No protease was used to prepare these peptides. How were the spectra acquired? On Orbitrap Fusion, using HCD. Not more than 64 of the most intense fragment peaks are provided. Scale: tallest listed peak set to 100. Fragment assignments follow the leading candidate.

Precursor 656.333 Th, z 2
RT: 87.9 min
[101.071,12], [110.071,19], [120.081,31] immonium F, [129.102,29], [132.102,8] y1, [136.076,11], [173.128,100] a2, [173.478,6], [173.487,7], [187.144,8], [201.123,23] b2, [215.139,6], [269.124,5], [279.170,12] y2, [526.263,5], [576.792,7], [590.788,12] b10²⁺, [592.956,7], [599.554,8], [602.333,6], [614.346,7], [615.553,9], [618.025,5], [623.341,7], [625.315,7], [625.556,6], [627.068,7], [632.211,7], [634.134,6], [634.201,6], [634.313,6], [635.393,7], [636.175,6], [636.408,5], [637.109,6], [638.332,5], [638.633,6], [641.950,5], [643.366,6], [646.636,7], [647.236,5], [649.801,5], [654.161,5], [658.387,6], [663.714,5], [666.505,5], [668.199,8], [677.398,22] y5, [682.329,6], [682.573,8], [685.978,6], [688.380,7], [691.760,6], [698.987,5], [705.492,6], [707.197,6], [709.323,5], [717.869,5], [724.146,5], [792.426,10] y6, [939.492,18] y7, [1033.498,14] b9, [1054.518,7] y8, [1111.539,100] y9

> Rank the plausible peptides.
TVGDFDERIFL
ID confidence: high, 99%

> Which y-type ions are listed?
y1, y2, y5, y6, y7, y8 and y9.